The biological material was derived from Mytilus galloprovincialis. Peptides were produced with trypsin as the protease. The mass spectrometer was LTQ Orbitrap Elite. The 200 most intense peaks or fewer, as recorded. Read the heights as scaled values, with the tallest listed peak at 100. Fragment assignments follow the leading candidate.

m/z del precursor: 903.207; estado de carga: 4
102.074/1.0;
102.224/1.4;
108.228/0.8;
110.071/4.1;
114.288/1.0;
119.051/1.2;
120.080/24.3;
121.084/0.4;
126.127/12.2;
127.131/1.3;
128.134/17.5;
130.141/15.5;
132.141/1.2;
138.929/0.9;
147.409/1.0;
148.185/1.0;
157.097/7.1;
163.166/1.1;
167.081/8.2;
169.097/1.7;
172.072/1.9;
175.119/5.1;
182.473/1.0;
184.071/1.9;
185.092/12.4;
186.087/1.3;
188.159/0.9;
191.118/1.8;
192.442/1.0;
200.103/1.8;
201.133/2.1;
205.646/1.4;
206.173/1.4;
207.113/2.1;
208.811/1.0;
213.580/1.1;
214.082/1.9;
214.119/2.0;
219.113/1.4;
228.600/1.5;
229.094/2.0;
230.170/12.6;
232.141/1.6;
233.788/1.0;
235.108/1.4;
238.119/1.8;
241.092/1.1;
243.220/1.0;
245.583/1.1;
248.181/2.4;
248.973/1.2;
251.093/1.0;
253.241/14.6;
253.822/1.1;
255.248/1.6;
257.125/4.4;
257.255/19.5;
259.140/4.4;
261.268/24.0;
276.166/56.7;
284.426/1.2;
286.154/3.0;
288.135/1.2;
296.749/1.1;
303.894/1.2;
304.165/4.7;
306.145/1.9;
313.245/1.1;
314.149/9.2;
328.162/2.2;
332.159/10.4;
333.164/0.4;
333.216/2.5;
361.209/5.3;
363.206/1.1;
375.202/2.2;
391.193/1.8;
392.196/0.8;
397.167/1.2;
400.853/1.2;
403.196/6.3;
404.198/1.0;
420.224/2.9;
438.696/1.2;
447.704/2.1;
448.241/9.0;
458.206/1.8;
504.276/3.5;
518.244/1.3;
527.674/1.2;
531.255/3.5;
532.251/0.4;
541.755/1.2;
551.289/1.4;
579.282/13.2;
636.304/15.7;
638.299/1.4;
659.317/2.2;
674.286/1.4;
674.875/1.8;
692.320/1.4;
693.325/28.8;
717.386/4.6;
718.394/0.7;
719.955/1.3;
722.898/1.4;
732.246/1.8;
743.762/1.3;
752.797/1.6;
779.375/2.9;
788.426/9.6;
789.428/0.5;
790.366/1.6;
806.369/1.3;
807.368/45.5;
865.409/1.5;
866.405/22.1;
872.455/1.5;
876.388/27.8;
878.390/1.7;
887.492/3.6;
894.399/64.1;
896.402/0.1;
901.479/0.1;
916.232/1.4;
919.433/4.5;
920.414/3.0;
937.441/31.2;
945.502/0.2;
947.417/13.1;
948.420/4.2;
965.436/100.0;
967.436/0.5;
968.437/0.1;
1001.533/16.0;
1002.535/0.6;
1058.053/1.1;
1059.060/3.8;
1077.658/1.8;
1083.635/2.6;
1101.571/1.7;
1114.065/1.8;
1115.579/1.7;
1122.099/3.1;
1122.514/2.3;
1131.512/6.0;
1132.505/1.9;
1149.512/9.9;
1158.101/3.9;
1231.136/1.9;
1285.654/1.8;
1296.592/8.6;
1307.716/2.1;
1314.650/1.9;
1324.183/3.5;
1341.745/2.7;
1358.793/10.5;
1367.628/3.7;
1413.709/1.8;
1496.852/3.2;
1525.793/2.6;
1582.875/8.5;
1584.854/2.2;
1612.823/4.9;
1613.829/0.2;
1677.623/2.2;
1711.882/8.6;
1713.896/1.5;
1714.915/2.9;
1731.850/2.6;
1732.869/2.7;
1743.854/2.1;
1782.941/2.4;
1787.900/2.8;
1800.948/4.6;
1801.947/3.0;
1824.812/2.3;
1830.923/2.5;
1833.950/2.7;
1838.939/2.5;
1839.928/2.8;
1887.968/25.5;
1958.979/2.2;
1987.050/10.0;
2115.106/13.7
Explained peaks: 175.119 is y1 +R, 276.166 is y2 +T, 391.193 is y3 +D, 504.276 is y4 +L, 717.386 is y6 +NV, 788.426 is y7 +A, 887.492 is y8 +V, 1001.533 is y9 +N, 1358.793 is y10 +K[TMT6plex], 1582.875 is y12 +SH, 1800.948 is y14 +SM, 1987.050 is y16 +VS, 2115.106 is y18 +GA, 1058.053 is y18(2+), 1231.136 is y21(2+) +FAQ, 361.209 is b1 +[TMT6plex]-M, 448.241 is b2 +S, 579.282 is b3 +M, 636.304 is b4 +G, 693.325 is b5 +G, 807.368 is b6 +N, 894.399 is b7 +S, 965.436 is b8 +A, 1149.512 is b10 +PS, 1296.592 is b11 +F, 1367.628 is b12 +A, 259.140 is y2-17, 1782.941 is y14-18, 876.388 is b7-18, 947.417 is b8-18, 1131.512 is b10-18, 333.216 is a1, 551.289 is a3, 779.375 is a6, 866.405 is a7, 937.441 is a8, 157.097 is int. PS-28, 167.081 is int. PS-18, 169.097 is int. AP, 172.072 is int. GN, 185.092 is int. PS, 186.087 is int. QG, 191.118 is int. FA-28, 200.103 is int. AQ, 207.113 is int. SF-28, 214.119 is int. NV, 219.113 is int. FA, 229.094 is int. GGN, 235.108 is int. SF, 257.125 is int. AQG, 288.135 is int. SFA-18, 306.145 is int. SFA, 314.149 is int. PSF-18, 328.162 is int. AQGA, 332.159 is int. PSF, 403.196 is int. APSF, 531.255 is int. PSFAQ, 110.071 is immonium H, 120.080 is immonium F, 230.170 is intact tag, 126.127 is reporter, 127.131 is reporter, 128.134 is reporter, 130.141 is reporter, 121.084 is immonium F iso1, 333.164 is int. PSF iso1, 392.196 is y3 iso1, 404.198 is int. APSF iso1, 718.394 is y6 iso1, 789.428 is y7 iso1, 948.420 is b8-18 iso1, 1002.535 is y9 iso1, 1132.505 is b10-18 iso1, 1801.947 is y14 iso1
First choice: [TMT6plex]-MSMGGNSAPSFAQGAVSSMSHK[TMT6plex]NVANVLDTR 0.99
Modified residues: a TMT 6/10/11-plex tag on the N-terminus and a TMT 6/10/11-plex tag on K22; Calculated monoisotopic mass: 3608.7904 Da; Cleavages seen: 24 of 30; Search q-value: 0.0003